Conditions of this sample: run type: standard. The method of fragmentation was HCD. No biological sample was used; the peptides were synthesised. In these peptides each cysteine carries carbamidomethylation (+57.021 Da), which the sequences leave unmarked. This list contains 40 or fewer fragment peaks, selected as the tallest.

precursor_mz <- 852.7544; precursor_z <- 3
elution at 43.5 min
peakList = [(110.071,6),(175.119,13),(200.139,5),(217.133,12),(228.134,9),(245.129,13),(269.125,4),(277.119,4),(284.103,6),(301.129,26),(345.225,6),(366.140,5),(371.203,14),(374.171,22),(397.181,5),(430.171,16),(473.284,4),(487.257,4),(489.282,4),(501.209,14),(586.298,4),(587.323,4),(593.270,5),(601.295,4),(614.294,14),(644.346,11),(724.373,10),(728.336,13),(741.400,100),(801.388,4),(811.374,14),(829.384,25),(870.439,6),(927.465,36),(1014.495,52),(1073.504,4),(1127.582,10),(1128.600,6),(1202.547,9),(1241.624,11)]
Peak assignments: 175.119 [y1] | 345.225 [y3] | 473.284 [y4] | 587.323 [y5] | 644.346 [y6] | 741.400 [y7] | 371.203 [y7^2] | 870.439 [y8] | 927.465 [y9] | 1014.495 [y10] | 1127.582 [y11] | 1241.624 [y12] | 301.129 [b2] | 430.171 [b3] | 501.209 [b4] | 614.294 [b5] | 728.336 [b6] | 829.384 [b7] | 1073.504 [b9] | 1202.547 [b10] | 724.373 [y7-NH3] | 811.374 [b7-H2O] | 586.298 [a5] | 801.388 [a7] | 200.139 [internal LN-CO] | 217.133 [internal PF-CO] | 228.134 [internal LN] | 245.129 [internal PF] | 269.125 [internal PGN] | 277.119 [internal FE] | 374.171 [internal PFE] | 397.181 [internal PGNQ] | 487.257 [internal PFEL] | 601.295 [internal PFELN] | 110.071 [Imm-H]
Match: YHEALNTPFELNLSGEPGNQGLR
Certainty: 0.99
PTMs: none
Formula: C112H170N32O37
Share of listed intensity explained: 95%
Order not fixed by the main ion series: Y1-H2, P8-F9, G21-L22